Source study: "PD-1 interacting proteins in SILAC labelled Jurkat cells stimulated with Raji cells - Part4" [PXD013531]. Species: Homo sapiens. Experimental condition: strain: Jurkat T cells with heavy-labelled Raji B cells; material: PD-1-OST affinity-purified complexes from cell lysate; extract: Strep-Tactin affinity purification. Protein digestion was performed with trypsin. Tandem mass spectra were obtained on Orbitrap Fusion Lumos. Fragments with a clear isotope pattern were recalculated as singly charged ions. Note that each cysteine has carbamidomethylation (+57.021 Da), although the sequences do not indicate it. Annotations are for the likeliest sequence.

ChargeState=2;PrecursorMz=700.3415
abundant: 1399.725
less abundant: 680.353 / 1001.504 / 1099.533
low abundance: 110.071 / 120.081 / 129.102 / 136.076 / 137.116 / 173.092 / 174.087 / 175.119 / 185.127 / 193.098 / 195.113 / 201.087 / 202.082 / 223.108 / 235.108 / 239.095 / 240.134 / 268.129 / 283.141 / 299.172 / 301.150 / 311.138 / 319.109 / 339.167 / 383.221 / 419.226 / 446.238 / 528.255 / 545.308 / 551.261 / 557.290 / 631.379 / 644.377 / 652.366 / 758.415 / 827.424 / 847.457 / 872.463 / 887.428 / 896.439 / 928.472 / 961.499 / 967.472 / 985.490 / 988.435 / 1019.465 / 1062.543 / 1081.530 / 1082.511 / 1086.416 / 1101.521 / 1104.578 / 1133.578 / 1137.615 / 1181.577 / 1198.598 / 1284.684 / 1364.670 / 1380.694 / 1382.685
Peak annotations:
mz,ion
383.221,y3 +PMK(+8.01)
680.353,y6 +PAE
827.424,y7 +F
928.472,y8 +T
985.490,y9 +G
1099.533,y10 +N
1198.598,y11 +V
202.082,b2 +NS
301.150,b3 +V
137.116,y1-H2O
967.472,y9-H2O
1081.530,y10-H2O
1082.511,y10-NH3
1181.577,y11-NH3
283.141,b3-H2O
174.087,a2
120.081,Imm-F
Peptide call: NSVNGTFPAEPMK(+8.01)
Probability correct: 99%
Modified residues: a heavy SILAC label on K13; Share of listed intensity explained: 33%; Cleavages seen: 7 of 12; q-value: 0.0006; Neutral mass: 1398.668 Da; Residues the ladder does not order: N1-S2, P8-E10, P11-K13